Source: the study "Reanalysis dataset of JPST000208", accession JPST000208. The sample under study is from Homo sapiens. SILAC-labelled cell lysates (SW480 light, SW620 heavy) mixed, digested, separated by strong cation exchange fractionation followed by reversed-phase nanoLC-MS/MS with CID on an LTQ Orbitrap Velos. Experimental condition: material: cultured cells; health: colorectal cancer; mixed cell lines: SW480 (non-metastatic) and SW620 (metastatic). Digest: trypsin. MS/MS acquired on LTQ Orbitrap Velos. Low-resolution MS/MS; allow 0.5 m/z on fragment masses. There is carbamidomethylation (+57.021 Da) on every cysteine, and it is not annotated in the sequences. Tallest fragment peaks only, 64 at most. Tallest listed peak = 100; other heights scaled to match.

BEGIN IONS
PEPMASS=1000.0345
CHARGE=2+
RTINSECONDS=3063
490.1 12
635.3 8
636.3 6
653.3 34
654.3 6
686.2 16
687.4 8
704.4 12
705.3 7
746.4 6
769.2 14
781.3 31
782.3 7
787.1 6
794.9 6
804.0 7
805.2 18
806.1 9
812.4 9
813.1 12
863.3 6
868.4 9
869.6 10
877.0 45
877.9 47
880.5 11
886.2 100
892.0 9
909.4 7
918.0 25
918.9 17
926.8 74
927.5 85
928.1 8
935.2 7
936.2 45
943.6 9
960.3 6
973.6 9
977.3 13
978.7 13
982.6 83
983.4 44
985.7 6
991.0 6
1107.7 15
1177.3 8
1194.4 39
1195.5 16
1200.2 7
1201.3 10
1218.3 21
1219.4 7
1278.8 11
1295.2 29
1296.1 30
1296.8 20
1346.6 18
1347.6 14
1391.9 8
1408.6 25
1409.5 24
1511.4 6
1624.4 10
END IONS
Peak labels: 490.1 [y4], 653.3 [y5 +Y], 781.3 [y6 +K], 880.5 [y7 +V], 1194.4 [y10 +SLN], 1408.6 [y12 +LT], 886.2 [y15++ +FSK], 943.6 [y16++ +D], 704.4 [b6], 805.2 [b7 +T], 1218.3 [b11], 1346.6 [b12 +K], 926.8 [b16++], 863.3 [y7-NH3], 877.0 [y15-H2O++], 686.2 [b6-H2O], 812.4 [y14++ or b14++], 991.0 [parent-H2O++], 654.3 [y5 iso1], 705.3 [b6 iso1], 782.3 [y6 iso1], 806.1 [b7 iso1], 1195.5 [y10 iso1], 1219.4 [b11 iso1], 1347.6 [b12 iso1], 1409.5 [y12 iso1]
Candidate: IDFSKLTSLNVKYNNDK (0.99)
Calculated mass: 1998.0422 Da; Precursor error: +6.1 ppm; Bonds covered: 10 of 16; Order not shown by the fragments: F3-K5, S8-N10, N14-D16